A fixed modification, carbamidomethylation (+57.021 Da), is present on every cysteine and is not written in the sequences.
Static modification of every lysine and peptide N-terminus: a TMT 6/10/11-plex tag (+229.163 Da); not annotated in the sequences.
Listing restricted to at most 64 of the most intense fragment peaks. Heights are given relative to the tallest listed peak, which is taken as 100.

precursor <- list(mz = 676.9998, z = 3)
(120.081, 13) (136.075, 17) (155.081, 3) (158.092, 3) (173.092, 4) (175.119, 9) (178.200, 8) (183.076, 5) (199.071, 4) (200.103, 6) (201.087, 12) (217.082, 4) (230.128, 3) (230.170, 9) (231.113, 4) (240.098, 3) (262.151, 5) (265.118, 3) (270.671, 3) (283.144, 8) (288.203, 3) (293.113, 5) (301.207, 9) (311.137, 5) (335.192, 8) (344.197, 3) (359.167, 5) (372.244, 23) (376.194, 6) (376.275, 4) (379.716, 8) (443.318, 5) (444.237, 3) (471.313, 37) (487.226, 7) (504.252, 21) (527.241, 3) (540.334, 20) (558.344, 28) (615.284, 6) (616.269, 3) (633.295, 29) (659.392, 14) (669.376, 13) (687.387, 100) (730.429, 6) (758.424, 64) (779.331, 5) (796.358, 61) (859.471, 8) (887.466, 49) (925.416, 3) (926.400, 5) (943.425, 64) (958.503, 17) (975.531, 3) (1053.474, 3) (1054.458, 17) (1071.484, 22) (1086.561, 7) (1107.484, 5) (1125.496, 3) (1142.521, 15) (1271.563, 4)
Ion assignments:
- 175.119: y1+ +R
- 262.151: y2+ +S
- 376.194: y3+ +N
- 504.252: y4+ +Q
- 633.295: y5+ +E
- 796.358: y6+ +Y
- 943.425: y7+ +F
- 1071.484: y8+ +Q
- 1142.521: y9+ +A
- 1271.563: y10+ +E
- 301.207: b1+ +A
- 372.244: b2+ +A
- 471.313: b3+ +V
- 558.344: b4+ +S
- 687.387: b5+ +E
- 758.424: b6+ +A
- 887.466: b7+ +E
- 958.503: b8+ +A
- 1086.561: b9+ +Q
- 158.092: y1-NH3+
- 359.167: y3-NH3+
- 487.226: y4-NH3+
- 615.284: y5-H2O+
- 616.269: y5-NH3+
- 779.331: y6-NH3+
- 925.416: y7-H2O+
- 926.400: y7-NH3+
- 1053.474: y8-H2O+
- 1054.458: y8-NH3+
- 527.241: y8-H2O++
- 1125.496: y9-NH3+
- 540.334: b4-H2O+
- 669.376: b5-H2O+
- 443.318: a3+
- 659.392: a5+
- 730.429: a6+
- 859.471: a7+
- 173.092: internal-EA-CO
- 183.076: internal-EA-H2O
- 199.071: internal-SE-H2O
- 200.103: internal-AQ
- 201.087: internal-EA
- 217.082: internal-SE
- 265.118: internal-YE-CO
- 283.144: internal-FY-CO
- 293.113: internal-YE
- 311.137: internal-FY
- 120.081: imm F
- 136.075: imm Y
- 230.170: whole tag
Candidate peptides:
1. AAVSEAEAQFYEQNSR: 0.99
Modifications: only the fixed ones
Precursor error: +1.2 ppm
Bond coverage: 15 of 15
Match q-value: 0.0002
Source protein: Alpha-N-acetylglucosaminidase (Naglu, O88325)
Organism: Mus musculus
Precursor neutral mass: 2027.978 Da
Order not fixed by the main ion series: none

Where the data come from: Derived from Mus musculus. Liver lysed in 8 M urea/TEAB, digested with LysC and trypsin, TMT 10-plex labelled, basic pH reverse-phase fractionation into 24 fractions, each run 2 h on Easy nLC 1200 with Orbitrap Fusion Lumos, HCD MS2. Recorded for this sample: run type: fraction series; material: liver; genotype: Hlcs floxed; time: 24 h fasted; tmt mix: eGFP-injected control and iCre-injected Hlcs liver knockout; fraction: 24. Proteins were cut into peptides with trypsin. MS2 spectra: HCD, acquired on Orbitrap Fusion Lumos.